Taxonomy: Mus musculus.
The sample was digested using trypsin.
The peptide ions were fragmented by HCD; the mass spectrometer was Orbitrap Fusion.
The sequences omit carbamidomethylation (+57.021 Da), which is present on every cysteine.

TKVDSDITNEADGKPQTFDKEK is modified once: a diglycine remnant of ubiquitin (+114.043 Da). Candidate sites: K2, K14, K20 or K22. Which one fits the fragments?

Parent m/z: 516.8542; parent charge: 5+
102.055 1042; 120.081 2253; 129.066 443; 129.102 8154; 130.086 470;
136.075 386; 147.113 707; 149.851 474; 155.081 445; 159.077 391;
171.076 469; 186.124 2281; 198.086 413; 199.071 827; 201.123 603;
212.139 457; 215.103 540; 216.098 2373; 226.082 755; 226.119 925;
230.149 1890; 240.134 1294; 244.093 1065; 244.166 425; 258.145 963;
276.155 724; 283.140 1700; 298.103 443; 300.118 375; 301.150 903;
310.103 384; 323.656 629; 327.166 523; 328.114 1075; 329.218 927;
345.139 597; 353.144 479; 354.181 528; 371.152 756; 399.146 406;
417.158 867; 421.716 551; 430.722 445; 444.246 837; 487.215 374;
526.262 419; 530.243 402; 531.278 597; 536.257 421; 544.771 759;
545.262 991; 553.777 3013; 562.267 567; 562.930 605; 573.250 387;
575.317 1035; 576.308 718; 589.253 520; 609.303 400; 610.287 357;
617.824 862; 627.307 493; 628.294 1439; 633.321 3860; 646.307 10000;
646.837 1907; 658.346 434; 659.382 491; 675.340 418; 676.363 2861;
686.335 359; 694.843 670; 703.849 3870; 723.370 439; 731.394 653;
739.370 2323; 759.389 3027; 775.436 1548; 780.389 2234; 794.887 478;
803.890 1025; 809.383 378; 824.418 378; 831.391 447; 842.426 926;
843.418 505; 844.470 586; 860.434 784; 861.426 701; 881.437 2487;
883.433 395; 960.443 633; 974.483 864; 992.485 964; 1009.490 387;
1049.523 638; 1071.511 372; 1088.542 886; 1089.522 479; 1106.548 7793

With the modification at K20, the peptide reads TKVDSDITNEADGKPQTFDK(+114.04)EK. On the basis of y(1) at 147.113 and y(2) at 276.155, the site that fits is K20, not K22. Putting the modification on K20 matches y(8)++ at 553.777, y(4) at 633.321 and y(8) at 1106.548; putting it on K14 does not. Localization to K20 is in line with b(6) at 646.307, y(11)++ at 703.849 and y(8) at 1106.548; localization to K2 is not.

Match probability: 99%
Assigned peaks:
- immonium E, 102.055
- immonium F, 120.081
- y(1)-H2O, 129.102
- y(1)-NH3, 130.086
- y(1), 147.113
- int(GK), 186.124
- int(TN-H2O), 198.086
- b(2)-H2O, 212.139
- int(VD), 215.103
- int(TN), 216.098
- int(NE-H2O), 226.082
- int(PQ), 226.119
- b(2), 230.149
- int(NE), 244.093
- y(2)-H2O, 258.145
- y(2), 276.155
- int(DGK), 301.150
- b(6)++, 323.656
- int(PQT), 327.166
- b(3), 329.218
- int(TNE), 345.139
- b(8)-H2O++, 421.716
- b(8)++, 430.722
- b(4), 444.246
- int(DK(+114.04)E), 487.215
- b(5), 531.278
- y(13)+++, 536.257
- y(8)-H2O++, 544.771
- y(8)-NH3++, 545.262
- y(8)++, 553.777
- y(9)++, 617.824
- b(6)-H2O, 628.294
- y(4), 633.321
- b(6), 646.307
- y(11)-H2O++, 694.843
- y(11)++, 703.849
- a(7), 731.394
- y(12)++, 739.370
- b(7), 759.389
- y(5), 780.389
- y(13)-H2O++, 794.887
- y(13)++, 803.890
- b(8)-H2O, 842.426
- b(8)-NH3, 843.418
- b(8), 860.434
- y(6), 881.437
- b(9), 974.483
- y(7), 1009.490
- y(8)-H2O, 1088.542
- y(8)-NH3, 1089.522
- y(8), 1106.548